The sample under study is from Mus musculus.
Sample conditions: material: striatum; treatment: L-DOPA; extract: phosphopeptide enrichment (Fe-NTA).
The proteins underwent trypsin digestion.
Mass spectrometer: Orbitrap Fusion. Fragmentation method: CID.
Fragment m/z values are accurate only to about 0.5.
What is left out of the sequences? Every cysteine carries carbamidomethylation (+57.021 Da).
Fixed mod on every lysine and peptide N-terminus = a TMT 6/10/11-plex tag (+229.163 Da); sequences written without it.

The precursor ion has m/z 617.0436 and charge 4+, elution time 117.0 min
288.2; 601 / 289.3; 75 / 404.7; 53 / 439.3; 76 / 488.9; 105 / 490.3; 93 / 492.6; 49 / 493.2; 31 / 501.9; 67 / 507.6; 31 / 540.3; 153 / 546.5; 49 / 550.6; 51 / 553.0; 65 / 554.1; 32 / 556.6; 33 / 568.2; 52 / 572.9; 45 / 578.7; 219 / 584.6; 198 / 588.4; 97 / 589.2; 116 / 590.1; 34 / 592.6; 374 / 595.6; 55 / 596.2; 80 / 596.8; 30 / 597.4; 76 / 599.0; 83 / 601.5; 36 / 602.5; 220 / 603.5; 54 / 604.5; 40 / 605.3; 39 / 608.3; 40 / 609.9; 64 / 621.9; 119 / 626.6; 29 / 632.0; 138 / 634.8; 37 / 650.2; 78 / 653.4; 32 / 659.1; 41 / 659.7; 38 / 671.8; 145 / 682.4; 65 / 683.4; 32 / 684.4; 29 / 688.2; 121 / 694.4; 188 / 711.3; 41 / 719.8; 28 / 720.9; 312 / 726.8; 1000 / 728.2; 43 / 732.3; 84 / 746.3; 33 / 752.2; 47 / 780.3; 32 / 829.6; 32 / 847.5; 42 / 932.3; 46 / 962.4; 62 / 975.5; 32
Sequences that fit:
- LLSQHS(ph)VEYHDDELSDLR, 95%
PTMs: phosphorylation on S6
Calculated monoisotopic mass: 2464.1474 Da
Precursor mass error: -0.9 ppm
Intensity explained: 56%
Bonds covered: 8 of 17
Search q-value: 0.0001
From protein: 480-kDa ankyrinG (Ank3, W6PPR4)
Position in protein: 2430-2447
Organism: Mus musculus
Precursor neutral mass: 2464.145 Da
Residues whose order the peaks leave open: L1-Q4, H5-S6, V7-E8, Y9-D11, S15-D16, L17-R18
Annotation: 288.2 -> y2, 488.9 -> b7-98^2, 490.3 -> y4, 540.3 -> b11^3, 578.7 -> b12^3, 589.2 -> b13-98^3, 592.6 -> p-98^4, 599.0 -> y14^3, 602.5 -> b8^2, 621.9 -> b13^3, 632.0 -> y10^2, 634.8 -> b9-98^2, 694.4 -> b16-98^3, 726.8 -> b16^3, 732.3 -> y6, 847.5 -> y7, 975.5 -> b6